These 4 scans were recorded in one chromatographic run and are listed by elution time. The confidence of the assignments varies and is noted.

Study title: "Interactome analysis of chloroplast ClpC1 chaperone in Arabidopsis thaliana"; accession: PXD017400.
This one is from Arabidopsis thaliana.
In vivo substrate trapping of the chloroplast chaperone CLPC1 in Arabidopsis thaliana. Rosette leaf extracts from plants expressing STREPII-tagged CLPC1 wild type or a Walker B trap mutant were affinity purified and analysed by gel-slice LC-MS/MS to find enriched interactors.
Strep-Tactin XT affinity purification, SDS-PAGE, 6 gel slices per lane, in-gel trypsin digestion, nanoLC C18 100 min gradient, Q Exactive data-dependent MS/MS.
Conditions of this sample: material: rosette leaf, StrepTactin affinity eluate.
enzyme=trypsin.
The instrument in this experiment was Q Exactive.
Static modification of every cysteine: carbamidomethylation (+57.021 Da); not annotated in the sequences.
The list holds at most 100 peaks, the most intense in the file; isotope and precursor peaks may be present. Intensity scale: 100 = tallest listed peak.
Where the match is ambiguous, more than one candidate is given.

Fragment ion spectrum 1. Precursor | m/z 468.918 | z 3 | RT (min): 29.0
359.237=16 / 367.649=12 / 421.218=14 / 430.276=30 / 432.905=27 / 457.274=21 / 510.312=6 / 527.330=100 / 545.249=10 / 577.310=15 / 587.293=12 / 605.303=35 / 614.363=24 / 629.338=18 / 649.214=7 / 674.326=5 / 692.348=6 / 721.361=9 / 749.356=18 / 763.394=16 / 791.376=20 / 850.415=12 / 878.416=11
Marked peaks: 359.237 = y3; 430.276 = y4; 527.330 = y5; 614.363 = y6; 421.218 = b3; 605.303 = b5; 791.376 = b6; 878.416 = b7; 587.293 = b5-H2O; 577.310 = a5; 850.415 = a7
Putative peptide: TRYPSWSPAAIR [0.99]
Mods: none
Chemical formula: C64H97N19O17
Measured neutral mass: 1403.732 Da

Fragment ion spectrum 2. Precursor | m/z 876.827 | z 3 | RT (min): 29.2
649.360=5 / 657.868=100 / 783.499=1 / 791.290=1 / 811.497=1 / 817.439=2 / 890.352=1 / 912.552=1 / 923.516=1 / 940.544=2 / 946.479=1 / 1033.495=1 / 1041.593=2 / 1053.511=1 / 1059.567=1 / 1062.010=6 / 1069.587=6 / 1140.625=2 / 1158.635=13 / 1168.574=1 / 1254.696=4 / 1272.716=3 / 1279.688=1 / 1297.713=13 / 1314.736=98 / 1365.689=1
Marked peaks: -
Putative peptide: not identified
Measured neutral mass: 2627.459 Da

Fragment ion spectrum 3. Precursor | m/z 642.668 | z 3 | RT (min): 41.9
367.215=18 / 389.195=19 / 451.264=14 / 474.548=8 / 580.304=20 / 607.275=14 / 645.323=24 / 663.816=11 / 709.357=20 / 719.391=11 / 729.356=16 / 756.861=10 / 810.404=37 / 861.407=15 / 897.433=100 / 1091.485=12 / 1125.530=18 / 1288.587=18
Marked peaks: 451.264 = y3; 580.304 = y4; 709.357 = y5; 810.404 = y6; 897.433 = y7; 1125.530 = y9; 1288.587 = y10; 645.323 = internal PGLVYD
Putative peptide: ALSPGLVYDISTEEYIR [0.90]
Mods: none
Chemical formula: C87H136N20O29
Measured neutral mass: 1924.982 Da

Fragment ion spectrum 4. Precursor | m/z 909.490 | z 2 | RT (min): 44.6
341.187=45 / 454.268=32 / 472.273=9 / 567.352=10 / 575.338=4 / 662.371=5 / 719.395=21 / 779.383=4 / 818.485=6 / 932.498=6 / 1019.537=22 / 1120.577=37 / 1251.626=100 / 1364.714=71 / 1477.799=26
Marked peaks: -
Putative peptide: no reliable match
Measured neutral mass: 1816.965 Da